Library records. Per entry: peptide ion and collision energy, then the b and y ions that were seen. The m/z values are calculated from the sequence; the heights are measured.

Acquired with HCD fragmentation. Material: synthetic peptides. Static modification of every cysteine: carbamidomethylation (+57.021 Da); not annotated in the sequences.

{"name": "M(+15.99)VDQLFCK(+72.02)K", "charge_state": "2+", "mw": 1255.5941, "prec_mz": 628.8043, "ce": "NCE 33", "data": [[147.113, 958, "y(1)"], [247.111, 713, "b(2)"], [347.229, 999, "y(2)"], [362.138, 518, "b(3)"], [490.197, 220, "b(4)"], [603.281, 178, "b(5)"], [654.328, 83, "y(4)"]]}

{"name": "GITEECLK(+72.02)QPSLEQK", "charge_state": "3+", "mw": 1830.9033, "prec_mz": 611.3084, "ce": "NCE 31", "data": [[147.113, 338, "y(1)"], [171.113, 266, "b(2)"], [272.160, 129, "b(3)"], [275.171, 169, "y(2)"], [351.195, 276, "y(6) 2+"], [401.203, 53, "b(4)"], [404.214, 80, "y(3)"], [515.282, 31, "y(8) 2+"], [517.298, 66, "y(4)"], [530.246, 54, "b(5)"], [571.824, 28, "y(9) 2+"], [604.330, 120, "y(5)"], [614.798, 35, "b(10) 2+"], [690.276, 60, "b(6)"], [701.383, 999, "y(6)"], [780.882, 13, "y(12) 2+"], [829.441, 112, "y(7)"], [887.948, 6, "y(14) 2+"], [1029.557, 52, "y(8)"], [1142.642, 24, "y(9)"], [1228.588, 15, "b(10)"]]}

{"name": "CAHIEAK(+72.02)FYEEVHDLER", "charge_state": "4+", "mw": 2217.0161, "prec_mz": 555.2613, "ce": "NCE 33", "data": [[175.119, 289, "y(1)"], [304.162, 62, "y(2)"], [335.169, 313, "y(5) 2+"], [384.704, 174, "y(6) 2+"], [397.188, 33, "y(9) 3+"], [417.246, 323, "y(3)"], [446.210, 42, "y(10) 3+"], [449.225, 164, "y(7) 2+"], [512.916, 35, "y(11) 3+"], [513.746, 405, "y(8) 2+"], [532.273, 543, "y(4)"], [595.278, 720, "y(9) 2+"], [668.812, 486, "y(10) 2+"], [669.331, 999, "y(5)"], [768.400, 479, "y(6)"], [768.870, 39, "y(11) 2+"], [897.442, 439, "y(7)"], [1026.485, 591, "y(8)"], [1029.500, 67, "y(16) 2+"], [1189.548, 163, "y(9)"], [1336.617, 78, "y(10)"]]}

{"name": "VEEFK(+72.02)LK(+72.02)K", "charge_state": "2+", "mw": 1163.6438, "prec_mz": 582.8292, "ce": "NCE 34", "data": [[147.113, 491, "y(1)"], [229.118, 809, "b(2)"], [330.718, 23, "y(4) 2+"], [347.229, 738, "y(2)"], [358.161, 146, "b(3)"], [404.252, 117, "y(5) 2+"], [460.313, 678, "y(3)"], [505.229, 18, "b(4)"], [660.429, 484, "y(4)"], [705.345, 21, "b(5)"], [807.497, 514, "y(5)"], [818.429, 18, "b(6)"], [936.540, 999, "y(6)"], [1065.583, 515, "y(7)"]]}

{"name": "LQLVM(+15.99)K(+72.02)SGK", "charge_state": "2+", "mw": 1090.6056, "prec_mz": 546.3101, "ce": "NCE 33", "data": [[147.113, 999, "y(1)"], [204.134, 74, "y(2)"], [242.150, 537, "b(2)"], [291.166, 120, "y(3)"], [355.234, 69, "b(3)"], [491.282, 124, "y(4)"], [638.318, 209, "y(5)"], [737.386, 264, "y(6)"], [850.470, 470, "y(7)"], [978.529, 77, "y(8)"]]}

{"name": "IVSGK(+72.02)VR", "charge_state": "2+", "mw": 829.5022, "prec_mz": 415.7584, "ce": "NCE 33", "data": [[175.119, 90, "y(1)"], [213.160, 68, "b(2)"], [274.187, 16, "y(2)"], [300.192, 8, "b(3)"], [474.303, 12, "y(3)"], [531.325, 74, "y(4)"], [618.357, 999, "y(5)"], [717.425, 222, "y(6)"]]}

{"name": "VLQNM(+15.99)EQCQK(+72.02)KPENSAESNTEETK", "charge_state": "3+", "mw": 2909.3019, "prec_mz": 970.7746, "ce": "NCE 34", "data": [[213.160, 154, "b(2)"], [248.160, 311, "y(2)"], [341.218, 261, "b(3)"], [506.246, 196, "y(4)"], [607.293, 166, "y(5)"], [721.336, 218, "y(6)"], [782.360, 229, "y(14) 2+"], [808.368, 351, "y(7)"], [937.411, 269, "y(8)"], [1008.448, 154, "y(9)"], [1095.480, 357, "y(10)"], [1209.523, 244, "y(11)"], [1435.618, 999, "y(13)"]]}

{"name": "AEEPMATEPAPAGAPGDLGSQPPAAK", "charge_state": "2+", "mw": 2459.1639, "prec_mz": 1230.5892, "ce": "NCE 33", "data": [[201.087, 75, "b(2)"], [330.130, 82, "b(3)"], [386.240, 83, "y(4)"], [427.182, 96, "b(4)"], [483.293, 999, "y(5)"], [558.223, 98, "b(5)"], [698.383, 81, "y(7)"], [717.373, 103, "y(16) 2+"], [801.418, 72, "y(18) 2+"], [859.350, 120, "b(8)"], [868.489, 188, "y(9)"], [1137.590, 639, "y(12)"], [1208.627, 81, "y(13)"], [1265.648, 144, "y(14)"], [1433.738, 452, "y(16)"], [1601.828, 608, "y(18)"]]}

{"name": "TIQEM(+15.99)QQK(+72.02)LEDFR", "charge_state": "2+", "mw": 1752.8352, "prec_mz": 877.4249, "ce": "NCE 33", "data": [[175.119, 333, "y(1)"], [215.139, 223, "b(2)"], [322.187, 999, "y(2)"], [343.198, 160, "b(3)"], [437.214, 185, "y(3)"], [472.240, 55, "b(4)"], [566.257, 324, "y(4)"], [679.341, 394, "y(5)"], [879.457, 431, "y(6)"], [1007.516, 253, "y(7)"], [1135.574, 200, "y(8)"], [1282.610, 210, "y(9)"], [1411.652, 119, "y(10)"], [1539.711, 78, "y(11)"]]}

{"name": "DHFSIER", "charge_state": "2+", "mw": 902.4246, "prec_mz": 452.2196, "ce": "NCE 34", "data": [[175.119, 904, "y(1)"], [253.093, 850, "b(2)"], [304.162, 48, "y(2)"], [394.706, 107, "y(6) 2+"], [400.162, 116, "b(3)"], [417.246, 78, "y(3)"], [487.194, 26, "b(4)"], [504.278, 629, "y(4)"], [651.346, 999, "y(5)"]]}